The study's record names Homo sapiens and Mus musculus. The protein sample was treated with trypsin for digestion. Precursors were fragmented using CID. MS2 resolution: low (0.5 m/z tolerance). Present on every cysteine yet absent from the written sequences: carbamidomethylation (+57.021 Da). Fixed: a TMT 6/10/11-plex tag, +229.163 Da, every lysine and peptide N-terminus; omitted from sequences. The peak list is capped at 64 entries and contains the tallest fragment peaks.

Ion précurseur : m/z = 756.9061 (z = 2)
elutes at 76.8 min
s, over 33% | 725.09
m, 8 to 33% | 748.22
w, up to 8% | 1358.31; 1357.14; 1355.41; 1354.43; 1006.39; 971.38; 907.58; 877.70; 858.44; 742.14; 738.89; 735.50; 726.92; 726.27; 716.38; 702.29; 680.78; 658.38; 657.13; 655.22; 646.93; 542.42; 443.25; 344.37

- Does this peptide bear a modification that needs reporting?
  Yes, the peptide bears oxidation on M10.

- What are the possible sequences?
  NVVLSGGSTM[Oxidation]FR
P(correct): 99%

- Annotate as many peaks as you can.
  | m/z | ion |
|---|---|
| 542.42 | b3 |
| 657.13 | y5 |
| 725.09 | b5-NH3 |
| 726.27 | b5-NH3 isotope |

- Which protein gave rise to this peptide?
  Actin-related protein 3B (ACTR3B, Q9P1U1, Homo sapiens), residues 318 to 329 (not unique: other genes encoding it, 1).